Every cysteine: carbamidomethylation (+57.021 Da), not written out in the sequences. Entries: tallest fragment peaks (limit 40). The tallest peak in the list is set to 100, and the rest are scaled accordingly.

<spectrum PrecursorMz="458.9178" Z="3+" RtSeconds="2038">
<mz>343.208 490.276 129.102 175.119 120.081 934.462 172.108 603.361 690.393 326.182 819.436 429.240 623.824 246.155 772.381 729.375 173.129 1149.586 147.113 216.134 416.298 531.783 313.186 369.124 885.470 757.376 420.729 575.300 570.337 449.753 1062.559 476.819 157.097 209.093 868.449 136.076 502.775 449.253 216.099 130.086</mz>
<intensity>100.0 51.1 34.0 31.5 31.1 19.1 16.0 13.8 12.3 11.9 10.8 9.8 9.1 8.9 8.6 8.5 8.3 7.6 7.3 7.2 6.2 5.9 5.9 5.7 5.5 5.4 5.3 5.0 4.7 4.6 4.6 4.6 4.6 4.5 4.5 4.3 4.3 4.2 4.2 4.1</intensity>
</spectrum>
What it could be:
  KPSKDESLFPAR | very high, 99%
Modifications: none; Cleavages seen: 11 of 11; Species: Homo sapiens; Measured neutral mass: 1373.732 Da; Order taken from the database: none
Fragment ions: 175.119 y1; 246.155 y2; 343.208 y3; 172.108 y3(2+); 490.276 y4; 603.361 y5; 690.393 y6; 819.436 y7; 934.462 y8; 1062.559 y9; 531.783 y9(2+); 1149.586 y10; 575.300 y10(2+); 623.824 y11(2+); 313.186 b3; 157.097 b3(2+); 772.381 b7; 885.470 b8; 326.182 y3-NH3; 216.134 internal SK; 120.081 imm F

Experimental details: Taxonomy: Homo sapiens. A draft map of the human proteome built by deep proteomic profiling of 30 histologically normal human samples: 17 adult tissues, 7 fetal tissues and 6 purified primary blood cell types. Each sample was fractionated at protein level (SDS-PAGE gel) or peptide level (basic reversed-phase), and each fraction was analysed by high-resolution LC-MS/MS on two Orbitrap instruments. Proteins were subjected to digestion with trypsin. The technique used to fragment the peptides was HCD.